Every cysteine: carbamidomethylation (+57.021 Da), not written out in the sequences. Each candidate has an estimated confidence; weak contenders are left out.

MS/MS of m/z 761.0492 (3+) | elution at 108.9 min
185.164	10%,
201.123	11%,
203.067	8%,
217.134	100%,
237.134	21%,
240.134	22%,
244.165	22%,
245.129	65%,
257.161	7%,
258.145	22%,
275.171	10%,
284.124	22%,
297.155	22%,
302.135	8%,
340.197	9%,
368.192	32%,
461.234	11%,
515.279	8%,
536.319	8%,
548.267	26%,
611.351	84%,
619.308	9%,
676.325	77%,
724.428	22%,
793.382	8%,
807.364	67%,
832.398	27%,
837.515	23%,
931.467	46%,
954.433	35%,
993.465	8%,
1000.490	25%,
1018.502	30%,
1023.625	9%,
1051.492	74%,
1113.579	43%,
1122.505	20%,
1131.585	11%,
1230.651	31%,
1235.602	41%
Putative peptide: DSVFFVHVSLVPFMGASGEQK (0.99)
Elemental formula: C105H157N25O30S
Calculated monoisotopic mass: 2280.1249 Da
Precursor error: +0.4 ppm
Matched intensity: 69%
Residues the ladder does not order: D1-S2, F4-H7, G18-E19, Q20-K21
Fragment matches: y2 275.171; y4 461.234; y5 548.267; y6 619.308; y7 676.325; y8 807.364; y9 954.433; y10 1051.492; b2 203.067; b3 302.135; b7 832.398; b8 931.467; b9 1018.502; b10 1131.585; b11 1230.651; y2-H2O 257.161; y2-NH3 258.145; b3-H2O 284.124; b9-H2O 1000.490; b10-H2O 1113.579; int(SL) 201.123; int(PF-CO) 217.134; int(VH) 237.134; int(PF) 245.129

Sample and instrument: Taxon: Microbacterium sp. Conditions of this sample: strain: HG3. Digest: trypsin. Which instrument? Q Exactive HF.